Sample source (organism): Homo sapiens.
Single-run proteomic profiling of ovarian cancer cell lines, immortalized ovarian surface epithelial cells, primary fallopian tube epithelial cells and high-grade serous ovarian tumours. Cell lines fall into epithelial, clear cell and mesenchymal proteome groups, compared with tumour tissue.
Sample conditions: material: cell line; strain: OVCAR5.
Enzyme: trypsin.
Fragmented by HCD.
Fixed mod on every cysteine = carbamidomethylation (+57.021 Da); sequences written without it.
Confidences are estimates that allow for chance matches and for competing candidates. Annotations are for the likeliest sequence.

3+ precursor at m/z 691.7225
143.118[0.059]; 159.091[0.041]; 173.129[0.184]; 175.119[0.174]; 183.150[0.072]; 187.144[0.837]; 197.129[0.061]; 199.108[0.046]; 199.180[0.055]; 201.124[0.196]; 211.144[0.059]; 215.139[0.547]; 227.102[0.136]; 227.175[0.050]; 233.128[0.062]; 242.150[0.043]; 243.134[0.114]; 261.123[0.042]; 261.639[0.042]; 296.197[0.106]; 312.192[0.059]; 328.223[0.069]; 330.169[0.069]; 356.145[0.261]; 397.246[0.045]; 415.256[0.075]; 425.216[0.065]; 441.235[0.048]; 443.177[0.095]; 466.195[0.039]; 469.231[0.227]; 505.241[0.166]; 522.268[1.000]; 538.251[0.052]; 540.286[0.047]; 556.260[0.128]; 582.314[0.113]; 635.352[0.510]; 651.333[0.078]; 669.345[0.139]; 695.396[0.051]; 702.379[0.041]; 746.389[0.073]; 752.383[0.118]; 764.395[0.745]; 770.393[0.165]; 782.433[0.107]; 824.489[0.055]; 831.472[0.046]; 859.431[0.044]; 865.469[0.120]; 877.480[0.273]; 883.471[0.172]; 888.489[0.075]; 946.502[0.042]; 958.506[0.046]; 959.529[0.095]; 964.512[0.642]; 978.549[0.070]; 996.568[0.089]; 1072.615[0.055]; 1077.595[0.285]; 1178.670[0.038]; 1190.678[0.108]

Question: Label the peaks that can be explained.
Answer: 175.119 [y1+ +R]; 425.216 [y3+ +YS]; 522.268 [y4+ +P]; 261.639 [y4++]; 635.352 [y5+ +I]; 764.395 [y6+ +E]; 877.480 [y7+ +I]; 964.512 [y8+ +S]; 1077.595 [y9+ +L]; 1190.678 [y10+ +L]; 215.139 [b2+ +TL]; 328.223 [b3+ +L]; 415.256 [b4+ +S]; 770.393 [b7+ +PEE]; 883.471 [b8+ +I]; 996.568 [b9+ +L]; 505.241 [y4-NH3+]; 746.389 [y6-H2O+]; 946.502 [y8-H2O+]; 197.129 [b2-H2O+]; 397.246 [b4-H2O+]; 752.383 [b7-H2O+]; 865.469 [b8-H2O+]; 978.549 [b9-H2O+]; 1178.670 [b11-H2O+]; 187.144 [a2+]; 173.129 [internal LS-CO]; 183.150 [internal IP-CO]; 199.108 [internal PE-CO]; 199.180 [internal LL-CO]; 201.124 [internal LS]; 211.144 [internal IP]; 227.102 [internal PE]; 227.175 [internal LL]; 233.128 [internal PY-CO]; 243.134 [internal EI]; 261.123 [internal PY]; 330.169 [internal SIE]; 356.145 [internal PEE]; 443.177 [internal SPEE]; 469.231 [internal PEEI]; 582.314 [internal PEEIL]; 695.396 [internal PEEILL]

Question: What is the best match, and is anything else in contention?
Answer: {"TLLSPEEILLSIEIPYSR": 0.99}

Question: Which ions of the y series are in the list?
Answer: y1, y3, y4, y5, y6, y7, y8, y9 and y10.

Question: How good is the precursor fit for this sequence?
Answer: Calc. m/z 691.7208, error +2.5 ppm.